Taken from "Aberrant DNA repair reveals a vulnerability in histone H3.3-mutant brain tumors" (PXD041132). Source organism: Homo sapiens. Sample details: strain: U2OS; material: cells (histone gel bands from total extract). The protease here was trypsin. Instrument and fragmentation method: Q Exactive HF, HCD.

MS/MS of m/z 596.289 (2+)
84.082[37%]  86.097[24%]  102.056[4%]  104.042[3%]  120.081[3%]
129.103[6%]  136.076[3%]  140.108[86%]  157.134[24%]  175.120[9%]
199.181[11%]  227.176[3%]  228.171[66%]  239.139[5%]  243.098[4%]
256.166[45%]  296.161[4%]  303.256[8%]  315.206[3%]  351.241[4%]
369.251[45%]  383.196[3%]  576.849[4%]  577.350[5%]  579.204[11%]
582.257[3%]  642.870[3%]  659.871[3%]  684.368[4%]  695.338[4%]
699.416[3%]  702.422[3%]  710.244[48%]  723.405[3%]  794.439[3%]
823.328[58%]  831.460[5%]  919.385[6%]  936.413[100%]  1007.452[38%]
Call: K[Propionyl]AIEM[Oxidation]EENR (good)
Mods: propionylation on K1 and oxidation on M5; Calculated monoisotopic mass: 1190.5601 Da; Intensity explained: 61%; Cleavages seen: 4 of 8; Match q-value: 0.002; Protein: HAUS augmin-like complex subunit 6 (HAUS6, Q7Z4H7); Residues: 598-606; Taxon: Homo sapiens; Precursor neutral mass: 1190.563 Da
Fragment annotation: 175.120 is y1; 823.328 is y6; 936.413 is y7; 1007.452 is y8; 256.166 is b2; 369.251 is b3; 919.385 is y7-NH3; 239.139 is b2-NH3; 351.241 is b3-H2O; 157.134 is a1; 228.171 is a2; 86.097 is imm L/I; 102.056 is imm E